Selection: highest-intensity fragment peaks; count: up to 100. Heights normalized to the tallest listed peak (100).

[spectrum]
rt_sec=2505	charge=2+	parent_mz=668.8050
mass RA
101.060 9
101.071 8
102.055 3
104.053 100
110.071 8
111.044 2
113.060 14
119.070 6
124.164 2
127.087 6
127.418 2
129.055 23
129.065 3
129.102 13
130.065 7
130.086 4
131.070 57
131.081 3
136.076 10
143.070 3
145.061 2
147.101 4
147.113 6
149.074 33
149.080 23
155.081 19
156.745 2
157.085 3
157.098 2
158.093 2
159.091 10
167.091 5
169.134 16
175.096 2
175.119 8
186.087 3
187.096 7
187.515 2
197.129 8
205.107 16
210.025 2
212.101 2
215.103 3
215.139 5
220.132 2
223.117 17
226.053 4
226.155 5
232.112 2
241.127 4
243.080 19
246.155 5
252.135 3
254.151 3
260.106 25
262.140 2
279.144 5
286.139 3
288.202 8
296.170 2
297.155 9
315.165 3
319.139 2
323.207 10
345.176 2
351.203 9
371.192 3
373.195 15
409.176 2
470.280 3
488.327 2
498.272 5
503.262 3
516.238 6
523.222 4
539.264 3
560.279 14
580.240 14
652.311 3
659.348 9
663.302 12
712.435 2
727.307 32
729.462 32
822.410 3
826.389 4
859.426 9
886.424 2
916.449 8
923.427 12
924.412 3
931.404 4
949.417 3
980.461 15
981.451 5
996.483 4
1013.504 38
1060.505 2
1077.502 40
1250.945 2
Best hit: MQPGPVFGNM[Oxidation]DK (0.99)
Modifications: oxidation on M10
Molecular formula: C57H89N15O18S2
Explained intensity: 41%
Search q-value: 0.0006
Protein match: VIP36-like protein (LMAN2L, Q9H0V9)
Taxon: Homo sapiens
Neutral mass: 1335.595 Da
Order taken from the database: M1-Q2, P5-V6
Ions assigned: Imm-M = 104.053, y10 = 1077.502, y10-CH4SO = 1013.504, y6 = 727.307, b2 = 260.106, b2-NH3 = 243.080, y9 = 980.461, y5 = 580.240, y1-H2O = 129.102, y8 = 923.427, int(PGPV) = 351.203, y8-CH4SO = 859.426, y9-CH4SO = 916.449, Imm-Q = 101.071, y5-CH4SO = 516.238, y1 = 147.113, int(PGPVF) = 498.272, y1-NH3 = 130.086, y4 = 523.222, int(PGP) = 252.135, int(GPV) = 254.151, a2 = 232.112, y3 = 409.176, y2 = 262.140, int(FGN) = 319.139, y3-CH4SO = 345.176

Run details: The sample under study is from Homo sapiens. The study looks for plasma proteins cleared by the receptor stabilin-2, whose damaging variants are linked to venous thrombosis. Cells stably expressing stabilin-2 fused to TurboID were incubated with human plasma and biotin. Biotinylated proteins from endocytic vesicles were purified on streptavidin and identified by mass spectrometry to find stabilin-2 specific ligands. Sample details: material: cultured cells incubated with human plasma; treatment: human plasma and biotin (TurboID proximity labeling); extract: streptavidin pull-down of biotinylated proteins. Digestion: trypsin. Instrument: Q Exactive; fragmentation: HCD.